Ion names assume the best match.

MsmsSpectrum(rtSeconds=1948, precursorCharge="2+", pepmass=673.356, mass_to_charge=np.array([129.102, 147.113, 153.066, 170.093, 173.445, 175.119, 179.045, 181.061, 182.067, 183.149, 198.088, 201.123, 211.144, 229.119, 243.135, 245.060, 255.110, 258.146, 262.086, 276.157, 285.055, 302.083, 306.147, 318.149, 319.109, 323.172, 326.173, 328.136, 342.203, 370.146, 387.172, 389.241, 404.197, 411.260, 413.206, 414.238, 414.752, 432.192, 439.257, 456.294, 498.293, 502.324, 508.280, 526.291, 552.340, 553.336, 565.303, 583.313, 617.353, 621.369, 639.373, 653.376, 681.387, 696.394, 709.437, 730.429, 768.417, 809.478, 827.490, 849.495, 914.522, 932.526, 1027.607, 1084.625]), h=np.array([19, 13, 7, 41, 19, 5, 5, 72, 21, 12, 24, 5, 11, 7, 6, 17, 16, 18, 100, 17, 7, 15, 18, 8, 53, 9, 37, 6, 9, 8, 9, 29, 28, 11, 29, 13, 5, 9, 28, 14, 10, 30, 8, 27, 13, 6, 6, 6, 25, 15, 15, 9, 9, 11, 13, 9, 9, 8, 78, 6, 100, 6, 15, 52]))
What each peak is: {"y1": 147.113, "y2": 276.157, "y3": 389.241, "y4": 502.324, "y5": 617.353, "y7": 827.490, "y8": 914.522, "y9": 1027.607, "y10": 1084.625, "b2": 262.086, "b3": 319.109, "b4": 432.192, "y1-H2O": 129.102, "y2-H2O": 258.146, "y7-H2O": 809.478, "b2-CH4SO": 198.088, "b2-NH3": 245.060, "b3-CH4SO": 255.110, "b3-NH3": 302.083, "a4": 404.197, "internal PI-CO": 183.149, "internal IS": 201.123, "internal PI": 211.144, "internal ID": 229.119, "internal LE": 243.135, "internal M[+15.9949]GI": 318.149, "internal PID": 326.173, "internal IDI": 342.203, "internal ISPI": 411.260, "internal SPID": 413.206, "internal PIDI": 439.257, "internal PIDIL": 552.340, "internal PIDILE": 681.387}
Leading candidate: NM[+15.9949]GISPIDILEK, confident
Modifications: oxidation on M2 | Formula: C58H100N14O20S | Calculated monoisotopic mass: 1344.6959 Da | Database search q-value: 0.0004 | Source protein: Heptosyltransferase (HMPREF0397_0069, D5RA34)

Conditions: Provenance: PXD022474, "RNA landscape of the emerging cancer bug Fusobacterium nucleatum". Source species: Fusobacterium nucleatum subsp. nucleatum ATCC 23726. Proteins alkylated, acetone precipitated and trypsin digested; peptides desalted and analysed by nano LC-MS/MS on an Orbitrap Fusion with PicoView ion source. Experimental condition: strain: ATCC 23726. The protease used was trypsin. Setup: Orbitrap Fusion, HCD.